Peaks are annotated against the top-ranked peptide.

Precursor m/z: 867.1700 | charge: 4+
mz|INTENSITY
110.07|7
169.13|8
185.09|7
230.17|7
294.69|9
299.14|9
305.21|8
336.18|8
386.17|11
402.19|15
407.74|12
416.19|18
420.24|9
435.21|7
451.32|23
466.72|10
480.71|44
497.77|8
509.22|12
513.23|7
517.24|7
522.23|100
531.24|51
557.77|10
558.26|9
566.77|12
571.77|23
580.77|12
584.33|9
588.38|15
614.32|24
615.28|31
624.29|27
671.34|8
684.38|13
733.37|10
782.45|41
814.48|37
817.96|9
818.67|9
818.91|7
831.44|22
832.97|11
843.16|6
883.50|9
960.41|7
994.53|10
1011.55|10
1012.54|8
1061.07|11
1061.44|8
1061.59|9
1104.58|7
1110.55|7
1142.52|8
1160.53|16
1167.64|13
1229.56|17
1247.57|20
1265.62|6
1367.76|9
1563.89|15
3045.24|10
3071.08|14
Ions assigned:
- b7-H2O^2, 522.23
- b7^2, 531.24
- b6^2, 480.71
- y12-H3PO4^2, 782.45
- y4, 814.48
- b9-H2O^2, 615.28
- b9^2, 624.29
- b3, 614.32
- y1, 451.32
- b8-H2O^2, 571.77
- y12^2, 831.44
- b9, 1247.57
- b5^2, 416.19
- b9-H2O, 1229.56
- b8, 1160.53
- y12-H3PO4, 1563.89
- y2, 588.38
- y8-H3PO4, 1167.64
- y10-H3PO4^2, 684.38
- b8^2, 580.77
- y4^2, 407.74
- y13-H3PO4^2, 832.97
- y18-H3PO4^2, 1061.07
- SPSN internal, 386.17
- y10^2, 733.37
- y6-H3PO4, 1011.55
- b1, 420.24
- PSN internal, 299.14
- y8-H3PO4^2, 584.33
- PSNSAT internal, 558.26
- y5-H3PO4, 883.50
- y10-H3PO4, 1367.76
- y2^2, 294.69
- b8-H2O, 1142.52
- tag ion, 305.21
- b4^2, 336.18
- y17-H3PO4^2, 1012.54
- b4, 671.34
- b6, 960.41
- SP internal, 185.09
- y19-H3PO4^2, 1104.58
- imm. H, 110.07
- y8, 1265.62
Shortlist:
  (tmtpro)-DGHGC(cam)ETVSPSNSATPVSLGVQS(ph)PEHK(tmtpro) [firm]
Mods: a TMTpro tag on the N-terminus, carbamidomethylation on C5, phosphorylation on S23 and a TMTpro tag on K27; Formula: C130[13C]14H232N37[15N]4O53PS; Theoretical neutral mass: 3464.6529 Da; Precursor mass error: -0.6 ppm; Explained intensity: 80%; Bond coverage: 14 of 26; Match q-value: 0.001; Termini: one end was not made by the enzyme; Order taken from the database: G2-H3, P10-T15, P16-V17, S18-L19, G20-S23, P24-E25

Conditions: The sample derives from Mus musculus. Sample details: material: whole brain; time: postnatal day 21; extract: phosphopeptide immunoaffinity enrichment. Protein cleavage by trypsin. Measured on Orbitrap Fusion (HCD).